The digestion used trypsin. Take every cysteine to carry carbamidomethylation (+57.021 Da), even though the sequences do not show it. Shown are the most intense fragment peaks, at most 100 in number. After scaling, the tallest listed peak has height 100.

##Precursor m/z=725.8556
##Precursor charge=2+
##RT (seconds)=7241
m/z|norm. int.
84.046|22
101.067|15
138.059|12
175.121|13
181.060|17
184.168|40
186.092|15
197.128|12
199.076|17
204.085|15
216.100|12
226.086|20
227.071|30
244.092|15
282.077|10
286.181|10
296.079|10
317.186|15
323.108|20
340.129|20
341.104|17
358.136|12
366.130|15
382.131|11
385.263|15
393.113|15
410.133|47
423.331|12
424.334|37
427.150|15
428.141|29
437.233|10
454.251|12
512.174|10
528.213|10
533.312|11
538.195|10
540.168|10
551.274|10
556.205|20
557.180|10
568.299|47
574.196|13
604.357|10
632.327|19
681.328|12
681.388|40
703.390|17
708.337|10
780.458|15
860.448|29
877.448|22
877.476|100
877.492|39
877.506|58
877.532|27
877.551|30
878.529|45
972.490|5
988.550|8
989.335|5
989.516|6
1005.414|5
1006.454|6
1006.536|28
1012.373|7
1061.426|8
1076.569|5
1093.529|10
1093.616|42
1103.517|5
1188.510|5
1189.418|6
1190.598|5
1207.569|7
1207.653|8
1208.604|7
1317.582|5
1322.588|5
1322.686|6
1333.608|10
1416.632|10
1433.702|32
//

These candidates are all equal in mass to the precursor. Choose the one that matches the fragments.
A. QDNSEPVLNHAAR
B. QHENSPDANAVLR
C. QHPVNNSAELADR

A (QDNSEPVLNHAAR). Count the b and y ions that match: 14 for A, 2 for B and 2 for C.

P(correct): 99%
Ions assigned:
  175.121 y1 +R
  317.186 y3 +AA
  454.251 y4 +H
  568.299 y5 +N
  681.388 y6 +L
  780.458 y7 +V
  877.506 y8 +P
  1006.536 y9 +E
  1093.616 y10 +S
  1207.653 y11 +N
  1322.686 y12 +D
  244.092 b2 +QD
  358.136 b3 +N
  574.196 b5 +SE
  437.233 y4-17
  551.274 y5-17
  860.448 y8-17
  988.550 y9-18
  989.516 y9-17
  1076.569 y10-17
  1190.598 y11-17
  226.086 b2-18
  227.071 b2-17
  340.129 b3-18
  341.104 b3-17
  427.150 b4-18
  428.141 b4-17
  556.205 b5-18
  557.180 b5-17
  1188.510 b11-17
  216.100 a2
  84.046 imm(E-18)